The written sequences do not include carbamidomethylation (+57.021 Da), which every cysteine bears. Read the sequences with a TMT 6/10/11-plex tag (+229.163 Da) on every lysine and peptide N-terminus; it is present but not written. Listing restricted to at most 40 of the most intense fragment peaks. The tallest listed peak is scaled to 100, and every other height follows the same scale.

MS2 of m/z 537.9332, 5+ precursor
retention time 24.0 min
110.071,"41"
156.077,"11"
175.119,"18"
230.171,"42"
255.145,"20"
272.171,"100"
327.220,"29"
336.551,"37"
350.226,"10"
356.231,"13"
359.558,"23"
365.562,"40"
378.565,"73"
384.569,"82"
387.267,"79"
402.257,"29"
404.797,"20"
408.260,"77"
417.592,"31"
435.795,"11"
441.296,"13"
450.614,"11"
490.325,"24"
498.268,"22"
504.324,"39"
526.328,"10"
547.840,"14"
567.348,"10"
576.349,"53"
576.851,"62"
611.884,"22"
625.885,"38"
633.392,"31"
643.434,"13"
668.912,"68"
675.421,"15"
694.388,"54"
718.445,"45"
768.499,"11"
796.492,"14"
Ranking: {"KVSPHSGVVALTKPVPEPR": "99%"}
Mods: only the fixed ones | Formula: C114[13C]12H212N29[15N]3O31 | Monoisotopic mass: 2684.6310 Da | Bonds covered: 14 of 18 | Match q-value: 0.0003 | Taxon: Homo sapiens | Residues whose order the peaks leave open: K1-S3, P14-V15, P16-E17
Assigned peaks: 110.071 = immonium H, 175.119 = y1, 230.171 = whole tag, 255.145 = y2-NH3, 272.171 = y2, 336.551 = b5^3, 365.562 = b6^3, 384.569 = b7^3, 387.267 = b3^2, 417.592 = b8^3, 435.795 = b4^2, 450.614 = b9^3, 498.268 = y4, 504.324 = b5^2, 526.328 = y7^2, 547.840 = b6^2, 567.348 = b7-H2O^2, 576.349 = b7^2, 576.851 = y8^2, 625.885 = b8^2, 633.392 = y9^2, 643.434 = int. ALTK, 668.912 = y10^2, 675.421 = b9^2, 694.388 = y6, 718.445 = y11^2, 796.492 = y13^2

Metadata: The sample under study is from Homo sapiens. The proteins underwent trypsin digestion. Precursors were fragmented using HCD; instrument: Orbitrap Exploris 480.